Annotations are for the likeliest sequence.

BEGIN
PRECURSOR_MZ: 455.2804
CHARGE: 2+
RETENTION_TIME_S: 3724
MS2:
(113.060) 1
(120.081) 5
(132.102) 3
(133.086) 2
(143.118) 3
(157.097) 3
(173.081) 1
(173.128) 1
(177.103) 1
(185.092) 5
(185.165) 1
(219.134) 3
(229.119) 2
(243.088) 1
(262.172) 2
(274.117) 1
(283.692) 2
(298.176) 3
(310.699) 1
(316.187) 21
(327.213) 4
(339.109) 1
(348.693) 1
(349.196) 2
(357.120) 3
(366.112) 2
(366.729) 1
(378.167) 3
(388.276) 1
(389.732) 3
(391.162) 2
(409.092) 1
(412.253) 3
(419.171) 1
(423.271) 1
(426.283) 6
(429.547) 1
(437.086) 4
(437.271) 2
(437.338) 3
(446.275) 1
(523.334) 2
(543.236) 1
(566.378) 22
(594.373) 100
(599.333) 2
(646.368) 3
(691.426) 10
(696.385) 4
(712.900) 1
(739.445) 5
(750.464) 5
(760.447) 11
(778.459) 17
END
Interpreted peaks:
- y1, 132.102
- y2, 219.134
- y3, 316.187
- y7, 739.445
- b3, 327.213
- b4, 426.283
- b5, 523.334
- b5^2, 262.172
- b6, 594.373
- b7, 691.426
- b8, 778.459
- b8^2, 389.732
- y3-18, 298.176
- b8-18, 760.447
- a2, 143.118
- a6, 566.378
- a8, 750.464
- precursor-18^2, 446.275
- internal PS-28, 157.097
- internal PS, 185.092
Assignment: AVRVPAPSI
Certainty: confident
Mods: none
Molecular formula: C41H72N12O11
Precursor mass error: +2.1 ppm
Stretches of unproven order: A1-V2

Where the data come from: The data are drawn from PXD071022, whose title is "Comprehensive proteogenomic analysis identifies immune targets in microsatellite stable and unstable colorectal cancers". The analysed material came from Homo sapiens. Experimental condition: material: primary tumor tissue (colon); clinical group: colorectal adenocarcinoma; extract: HLA class I peptides (W6/32 immunoprecipitation). The samples were not digested with a protease. These spectra were measured on Orbitrap Ascend.